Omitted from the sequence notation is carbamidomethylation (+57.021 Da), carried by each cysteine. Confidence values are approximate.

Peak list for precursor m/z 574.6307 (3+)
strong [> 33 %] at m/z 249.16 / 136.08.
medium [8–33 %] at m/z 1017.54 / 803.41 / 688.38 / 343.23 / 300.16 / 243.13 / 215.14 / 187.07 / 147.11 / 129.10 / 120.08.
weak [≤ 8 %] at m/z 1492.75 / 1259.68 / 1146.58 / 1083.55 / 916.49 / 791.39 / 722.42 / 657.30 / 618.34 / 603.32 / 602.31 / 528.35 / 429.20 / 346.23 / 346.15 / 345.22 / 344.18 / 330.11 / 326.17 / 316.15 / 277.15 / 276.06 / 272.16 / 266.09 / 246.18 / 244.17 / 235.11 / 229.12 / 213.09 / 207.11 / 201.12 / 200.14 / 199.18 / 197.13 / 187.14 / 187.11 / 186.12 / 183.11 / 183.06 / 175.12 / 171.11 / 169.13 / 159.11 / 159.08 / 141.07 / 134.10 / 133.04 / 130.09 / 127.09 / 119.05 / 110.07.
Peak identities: 147.11: y1, 246.18: y2, 343.23: y3, 528.35: y5, 688.38: y6, 803.41: y7, 916.49: y8, 1017.54: y9, 1146.58: y10, 277.15: b2, 129.10: y1-H2O, 130.09: y1-NH3, 249.16: a2, 159.08: AD-CO internal, 169.13: PV-CO internal, 186.12: GK internal, 187.07: AD internal, 187.14: TL-CO internal, 197.13: PV internal, 201.12: DL-CO internal, 215.14: TL internal, 229.12: DL internal, 243.13: LE internal, 276.06: DC internal, 300.16: LAD internal, 326.17: LET-H2O internal, 344.18: LET internal, 346.15: CGK internal, 429.20: ADLE internal, 133.04: immonium C(cam), 136.08: immonium Y
Match: YLADLETLDCGKPVK, 85% or another sequence or form, 15%
Theoretical neutral mass: 1720.8706 Da | Explained intensity: 73% | Bonds covered: 10 of 14

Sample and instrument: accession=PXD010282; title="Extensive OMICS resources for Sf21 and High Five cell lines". Species in the dataset: Spodoptera frugiperda and Trichoplusia ni. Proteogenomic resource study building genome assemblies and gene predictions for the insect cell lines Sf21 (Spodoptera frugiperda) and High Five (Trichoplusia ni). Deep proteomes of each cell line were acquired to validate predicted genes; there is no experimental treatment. Enzyme: trypsin. Fragment m/z values are singly charged equivalents where a charge could be assigned, and as recorded otherwise.